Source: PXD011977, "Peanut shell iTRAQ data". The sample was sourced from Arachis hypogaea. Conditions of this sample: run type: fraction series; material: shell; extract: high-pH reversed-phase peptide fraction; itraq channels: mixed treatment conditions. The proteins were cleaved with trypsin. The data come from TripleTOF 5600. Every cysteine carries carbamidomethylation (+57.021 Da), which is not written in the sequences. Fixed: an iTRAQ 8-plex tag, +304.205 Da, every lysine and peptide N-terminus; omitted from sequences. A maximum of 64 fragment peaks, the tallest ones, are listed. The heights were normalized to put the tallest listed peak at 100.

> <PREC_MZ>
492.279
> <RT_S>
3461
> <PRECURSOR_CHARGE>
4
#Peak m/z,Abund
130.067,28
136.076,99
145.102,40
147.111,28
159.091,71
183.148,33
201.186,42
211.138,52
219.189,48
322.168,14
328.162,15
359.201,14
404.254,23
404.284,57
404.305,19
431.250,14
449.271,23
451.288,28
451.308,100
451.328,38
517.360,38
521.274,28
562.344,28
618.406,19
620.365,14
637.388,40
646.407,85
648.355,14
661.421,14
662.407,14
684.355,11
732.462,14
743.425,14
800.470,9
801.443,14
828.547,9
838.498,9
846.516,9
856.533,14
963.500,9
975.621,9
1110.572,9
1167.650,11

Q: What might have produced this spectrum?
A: VLEPLFYYWK
Assignment confidence: almost certain, 99%

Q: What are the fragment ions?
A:
m/z 451.308: y1
m/z 637.388: y2
m/z 800.470: y3
m/z 963.500: y4
m/z 1110.572: y5
m/z 404.284: b1
m/z 517.360: b2
m/z 646.407: b3
m/z 856.533: b5
m/z 620.365: y2-NH3
m/z 618.406: a3
m/z 828.547: a5
m/z 521.274: internal-PLFY
m/z 136.076: imm(Y)
m/z 159.091: imm(W)

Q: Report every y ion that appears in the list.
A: y1, y2, y3, y4 and y5.

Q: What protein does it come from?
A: Sulfite reductase [ferredoxin], chloroplastic (Ahy_B03g067018, A0A445A5G2), residues 595 to 604.

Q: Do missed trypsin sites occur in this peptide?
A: No, none.